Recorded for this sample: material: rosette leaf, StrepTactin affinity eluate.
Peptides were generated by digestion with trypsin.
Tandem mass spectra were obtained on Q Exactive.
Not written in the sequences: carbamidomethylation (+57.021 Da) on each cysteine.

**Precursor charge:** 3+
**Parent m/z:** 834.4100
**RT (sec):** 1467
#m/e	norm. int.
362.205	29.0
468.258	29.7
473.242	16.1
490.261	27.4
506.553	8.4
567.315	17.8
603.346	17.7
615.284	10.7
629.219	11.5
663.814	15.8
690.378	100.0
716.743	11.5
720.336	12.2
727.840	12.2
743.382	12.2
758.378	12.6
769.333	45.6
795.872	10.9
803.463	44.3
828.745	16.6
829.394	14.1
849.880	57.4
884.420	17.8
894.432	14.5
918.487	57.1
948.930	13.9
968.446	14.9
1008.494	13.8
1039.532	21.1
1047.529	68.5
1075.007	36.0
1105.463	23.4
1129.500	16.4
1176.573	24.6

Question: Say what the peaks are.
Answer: 362.21: y3, 490.26: y4, 603.35: y5, 690.38: y6, 803.46: y7, 918.49: y8, 1047.53: y9, 1176.57: y10, 1075.01: y19^2, 567.32: b5, 1039.53: b9, 727.84: b13^2, 849.88: b15^2

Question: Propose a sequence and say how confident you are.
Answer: (pyro)-QKLDVNKETGDNEEDISIQSQK
Probability: 99%
Competing matches: none in contention

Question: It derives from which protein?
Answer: Emb1703 (AXX17_At3g56080, A0A178VIL5), residues 371 to 392 (shared; other genes: 1).

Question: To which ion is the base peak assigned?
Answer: Ion: y6. m/z: 690.378. Corresponds to the last 6 residues (SIQSQK), charge 1+.

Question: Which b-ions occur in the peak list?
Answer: b5, b9, b13 and b15.